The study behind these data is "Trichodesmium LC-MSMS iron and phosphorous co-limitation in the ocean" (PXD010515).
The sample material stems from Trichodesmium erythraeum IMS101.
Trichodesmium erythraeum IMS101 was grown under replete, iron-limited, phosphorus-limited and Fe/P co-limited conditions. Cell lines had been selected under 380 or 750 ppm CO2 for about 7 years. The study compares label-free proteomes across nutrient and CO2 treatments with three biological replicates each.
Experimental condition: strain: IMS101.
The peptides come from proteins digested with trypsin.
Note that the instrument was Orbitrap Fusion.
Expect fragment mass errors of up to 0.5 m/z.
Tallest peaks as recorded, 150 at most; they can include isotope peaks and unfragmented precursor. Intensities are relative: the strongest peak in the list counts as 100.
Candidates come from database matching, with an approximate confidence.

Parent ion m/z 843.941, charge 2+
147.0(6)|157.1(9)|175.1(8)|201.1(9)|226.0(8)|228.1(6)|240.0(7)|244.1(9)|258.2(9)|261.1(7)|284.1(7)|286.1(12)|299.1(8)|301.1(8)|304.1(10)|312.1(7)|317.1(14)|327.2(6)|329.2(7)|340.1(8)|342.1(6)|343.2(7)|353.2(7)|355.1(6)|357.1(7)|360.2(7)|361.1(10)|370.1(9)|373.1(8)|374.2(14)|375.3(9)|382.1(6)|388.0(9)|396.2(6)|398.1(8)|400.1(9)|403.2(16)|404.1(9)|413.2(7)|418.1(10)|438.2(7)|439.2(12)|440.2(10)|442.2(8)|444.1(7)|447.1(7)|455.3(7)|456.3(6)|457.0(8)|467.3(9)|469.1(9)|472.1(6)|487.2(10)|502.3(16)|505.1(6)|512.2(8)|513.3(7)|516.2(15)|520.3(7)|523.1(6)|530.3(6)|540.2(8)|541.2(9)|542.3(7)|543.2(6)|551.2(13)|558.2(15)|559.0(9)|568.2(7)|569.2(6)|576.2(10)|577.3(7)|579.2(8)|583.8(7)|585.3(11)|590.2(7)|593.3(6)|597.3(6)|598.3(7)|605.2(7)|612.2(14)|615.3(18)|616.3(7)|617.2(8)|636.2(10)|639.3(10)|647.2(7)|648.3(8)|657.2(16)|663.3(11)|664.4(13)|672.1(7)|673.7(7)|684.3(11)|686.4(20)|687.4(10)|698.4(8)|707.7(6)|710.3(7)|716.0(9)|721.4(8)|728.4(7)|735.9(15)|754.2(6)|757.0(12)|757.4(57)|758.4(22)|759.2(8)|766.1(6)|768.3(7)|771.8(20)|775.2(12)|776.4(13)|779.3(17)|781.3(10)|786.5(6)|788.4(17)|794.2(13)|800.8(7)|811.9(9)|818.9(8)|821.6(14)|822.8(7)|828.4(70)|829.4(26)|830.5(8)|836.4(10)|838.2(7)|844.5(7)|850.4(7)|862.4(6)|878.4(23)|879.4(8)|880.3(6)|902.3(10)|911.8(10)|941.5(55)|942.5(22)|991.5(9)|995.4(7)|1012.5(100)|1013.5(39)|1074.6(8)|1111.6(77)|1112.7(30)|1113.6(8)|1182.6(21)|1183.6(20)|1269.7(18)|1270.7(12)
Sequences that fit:
#1 GGSDTSAVALAAALQAQR (prob. 99%)
Formula: C69H119N23O26
Explained intensity: 44%
Bond coverage: 13 of 17
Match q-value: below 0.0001
Protein's organism: Trichodesmium erythraeum
Marked peaks: 157.1 [y1-H2O] | 175.1 [y1] | 286.1 [y2-NH3] | 299.1 [b4-H2O] | 317.1 [b4] | 357.1 [y3-NH3] | 374.2 [y3] | 400.1 [b5-H2O] | 418.1 [b5] | 487.2 [b6-H2O] | 502.3 [y4] | 505.1 [b6] | 558.2 [b7-H2O] | 576.2 [b7] | 597.3 [y5-H2O] | 598.3 [y5-NH3] | 615.3 [y5] | 616.3 [y5 iso1] | 647.2 [a8] | 657.2 [b8-H2O] | 686.4 [y6] | 687.4 [y6 iso1] | 757.4 [y7] | 758.4 [y7 iso1] | 828.4 [y8] | 829.4 [y8 iso1] | 941.5 [y9] | 942.5 [y9 iso1] | 1012.5 [y10] | 1013.5 [y10 iso1] | 1111.6 [y11] | 1112.7 [y11 iso1] | 1182.6 [y12] | 1269.7 [y13] | 1270.7 [y13 iso1]